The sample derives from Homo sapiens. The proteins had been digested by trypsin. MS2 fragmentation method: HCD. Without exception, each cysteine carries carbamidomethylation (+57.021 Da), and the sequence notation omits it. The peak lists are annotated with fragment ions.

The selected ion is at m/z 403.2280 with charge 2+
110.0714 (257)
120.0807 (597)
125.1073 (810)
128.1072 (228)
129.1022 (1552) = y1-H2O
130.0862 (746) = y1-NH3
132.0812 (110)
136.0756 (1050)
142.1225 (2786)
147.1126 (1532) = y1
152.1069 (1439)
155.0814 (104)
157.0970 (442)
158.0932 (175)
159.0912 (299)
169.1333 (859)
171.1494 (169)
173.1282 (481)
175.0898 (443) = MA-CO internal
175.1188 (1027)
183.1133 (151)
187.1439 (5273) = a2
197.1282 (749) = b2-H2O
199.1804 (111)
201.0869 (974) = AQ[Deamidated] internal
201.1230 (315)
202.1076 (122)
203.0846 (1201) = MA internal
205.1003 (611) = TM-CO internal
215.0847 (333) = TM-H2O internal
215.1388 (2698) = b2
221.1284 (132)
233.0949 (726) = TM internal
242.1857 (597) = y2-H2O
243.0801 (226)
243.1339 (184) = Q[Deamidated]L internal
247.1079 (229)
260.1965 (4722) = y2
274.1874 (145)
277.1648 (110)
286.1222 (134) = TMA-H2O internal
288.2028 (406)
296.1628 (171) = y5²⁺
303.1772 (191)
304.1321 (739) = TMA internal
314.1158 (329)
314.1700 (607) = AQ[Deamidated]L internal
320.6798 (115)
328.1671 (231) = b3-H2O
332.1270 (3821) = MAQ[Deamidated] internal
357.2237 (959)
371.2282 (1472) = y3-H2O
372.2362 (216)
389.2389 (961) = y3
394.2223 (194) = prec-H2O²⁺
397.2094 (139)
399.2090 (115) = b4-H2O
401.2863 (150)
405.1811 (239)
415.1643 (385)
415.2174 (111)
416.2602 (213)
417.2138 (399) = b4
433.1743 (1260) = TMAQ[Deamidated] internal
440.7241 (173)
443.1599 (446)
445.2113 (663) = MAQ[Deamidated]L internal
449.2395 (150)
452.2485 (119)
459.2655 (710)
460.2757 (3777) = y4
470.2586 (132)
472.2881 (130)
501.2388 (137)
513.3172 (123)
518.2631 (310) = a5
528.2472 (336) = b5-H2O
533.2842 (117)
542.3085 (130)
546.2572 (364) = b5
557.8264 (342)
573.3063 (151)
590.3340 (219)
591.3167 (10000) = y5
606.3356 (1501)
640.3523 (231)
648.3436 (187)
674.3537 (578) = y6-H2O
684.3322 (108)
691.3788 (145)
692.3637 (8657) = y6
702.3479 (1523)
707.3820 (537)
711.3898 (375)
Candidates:
1. LTMAQ[Deamidated]LK | 99%
Elemental formula: C35H64N8O11S | Theoretical neutral mass: 804.4415 Da | Error: -0.1 ppm | Explained intensity: 71% | Bond coverage: 6 of 6 | Source protein: Signal recognition particle subunit SRP72 (SRP72, O76094) | Location: 377-383 | Residues whose order the peaks leave open: none